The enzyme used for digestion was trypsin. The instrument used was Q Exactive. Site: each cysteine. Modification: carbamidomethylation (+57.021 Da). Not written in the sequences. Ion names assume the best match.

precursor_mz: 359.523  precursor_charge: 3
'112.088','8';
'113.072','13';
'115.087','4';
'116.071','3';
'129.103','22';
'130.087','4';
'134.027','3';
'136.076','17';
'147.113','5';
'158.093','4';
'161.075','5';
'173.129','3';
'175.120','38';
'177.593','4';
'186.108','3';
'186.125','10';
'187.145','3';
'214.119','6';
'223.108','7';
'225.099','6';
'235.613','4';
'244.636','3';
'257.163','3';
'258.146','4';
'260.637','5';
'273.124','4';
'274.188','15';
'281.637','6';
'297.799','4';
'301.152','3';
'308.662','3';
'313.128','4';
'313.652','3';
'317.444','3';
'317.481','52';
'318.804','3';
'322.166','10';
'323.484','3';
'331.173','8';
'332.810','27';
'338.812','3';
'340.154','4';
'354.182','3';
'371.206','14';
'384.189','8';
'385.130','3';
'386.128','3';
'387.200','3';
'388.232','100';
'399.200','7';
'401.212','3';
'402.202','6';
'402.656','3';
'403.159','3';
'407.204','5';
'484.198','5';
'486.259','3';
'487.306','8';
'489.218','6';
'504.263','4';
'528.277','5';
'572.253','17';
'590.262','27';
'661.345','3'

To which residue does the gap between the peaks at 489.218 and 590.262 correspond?
Gap 101.044: threonine (T), residue mass 101.048.

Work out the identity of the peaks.
112.088 R-NH3 immonium, 158.093 y1-NH3, 161.075 a2, 175.120 y1, 186.108 y3-NH3++, 186.125 internal KG, 214.119 internal VN, 257.163 y2-NH3, 274.188 y2, 301.152 internal KGD, 371.206 y3-NH3, 388.232 y3, 402.202 internal KGDT, 487.306 y4, 489.218 b5, 572.253 b6-H2O, 590.262 b6

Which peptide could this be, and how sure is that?
GMKGDTVNVR, secure, 98%

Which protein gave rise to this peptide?
Outer dense fiber protein 2 (Odf2, A3KGV1), residues 47 to 56 (not unique: other genes encoding it, 1).

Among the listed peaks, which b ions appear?
b5 and b6.

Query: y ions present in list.
y1, y2, y3 and y4.

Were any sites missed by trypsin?
1 left uncut: after K3.